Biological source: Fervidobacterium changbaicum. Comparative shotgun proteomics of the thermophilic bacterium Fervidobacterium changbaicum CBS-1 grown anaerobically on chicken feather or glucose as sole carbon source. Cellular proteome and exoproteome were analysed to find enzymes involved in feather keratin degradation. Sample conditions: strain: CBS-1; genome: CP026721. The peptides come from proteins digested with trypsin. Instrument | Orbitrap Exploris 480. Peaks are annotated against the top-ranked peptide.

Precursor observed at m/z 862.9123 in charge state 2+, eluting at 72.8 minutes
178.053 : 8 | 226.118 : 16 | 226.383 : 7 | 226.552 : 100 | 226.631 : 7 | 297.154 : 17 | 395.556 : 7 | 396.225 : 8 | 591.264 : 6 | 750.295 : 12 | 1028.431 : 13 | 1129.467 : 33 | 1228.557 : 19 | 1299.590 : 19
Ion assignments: y8 = 1028.43 | y9 +T = 1129.47 | y10 +V = 1228.56 | y11 +A = 1299.59 | int. PQA = 297.15 | int. PQAV = 396.23
Candidates, best first:
1. ISPQAVTTYMEEEAR: 90%
Modifications: none; Formula: C73H117N19O27S; Mass error: +0.8 ppm; Matched intensity: 40%; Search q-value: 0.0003; Taxon: Fervidobacterium changbaicum; Order not fixed by the main ion series: I1-Q4, T8-R15